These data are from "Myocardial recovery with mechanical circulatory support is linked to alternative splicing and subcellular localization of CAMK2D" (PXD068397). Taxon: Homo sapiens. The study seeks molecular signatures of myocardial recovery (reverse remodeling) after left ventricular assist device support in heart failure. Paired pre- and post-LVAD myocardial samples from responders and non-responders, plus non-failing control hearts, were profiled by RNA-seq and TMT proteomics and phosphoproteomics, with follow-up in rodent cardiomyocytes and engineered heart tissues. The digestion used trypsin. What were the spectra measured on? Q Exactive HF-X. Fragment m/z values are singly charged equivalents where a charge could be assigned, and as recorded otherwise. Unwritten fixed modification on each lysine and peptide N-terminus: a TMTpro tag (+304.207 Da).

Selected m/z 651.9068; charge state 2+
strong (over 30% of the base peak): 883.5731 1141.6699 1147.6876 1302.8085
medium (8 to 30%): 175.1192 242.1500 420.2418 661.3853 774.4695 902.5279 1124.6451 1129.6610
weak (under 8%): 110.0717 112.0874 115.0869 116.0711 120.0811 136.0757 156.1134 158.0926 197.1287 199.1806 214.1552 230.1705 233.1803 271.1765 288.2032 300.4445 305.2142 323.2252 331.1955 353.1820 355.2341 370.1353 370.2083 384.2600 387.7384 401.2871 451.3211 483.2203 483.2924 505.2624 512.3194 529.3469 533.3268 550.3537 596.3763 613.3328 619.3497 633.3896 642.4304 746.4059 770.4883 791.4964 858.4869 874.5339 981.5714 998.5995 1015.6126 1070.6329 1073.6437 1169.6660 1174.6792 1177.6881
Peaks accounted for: 175.1192 (y1 +R), 288.2032 (y2 +L), 401.2871 (y3 +I), 529.3469 (y4 +Q), 642.4304 (y5 +L), 770.4883 (y6 +Q), 883.5731 (y7 +L), 420.2418 (b1 +D), 533.3268 (b2 +L), 661.3853 (b3 +Q), 774.4695 (b4 +L), 902.5279 (b5 +Q), 1015.6126 (b6 +I), 158.0926 (y1-NH3), 271.1765 (y2-NH3), 384.2600 (y3-NH3), 512.3194 (y4-NH3), 633.3896 (a3), 874.5339 (a5), 1302.8085 (precursor), 355.2341 (LQL internal), 370.2083 (QLQ internal), 483.2924 (LQLQ internal), 112.0874 (R-NH3 immonium), 305.2142 (intact tag)
Candidate sequences:
#1 DLQLQILR (confident)
Molecular formula: C52[13C]7H104N14[15N]2O16
Precursor error: -0.1 ppm
Bond coverage: 7 of 7
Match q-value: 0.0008
Protein: SUN domain-containing protein 1 (SUN1, O94901)
Taxon: Homo sapiens
Measured neutral mass: 1301.799 Da
Order taken from the database: none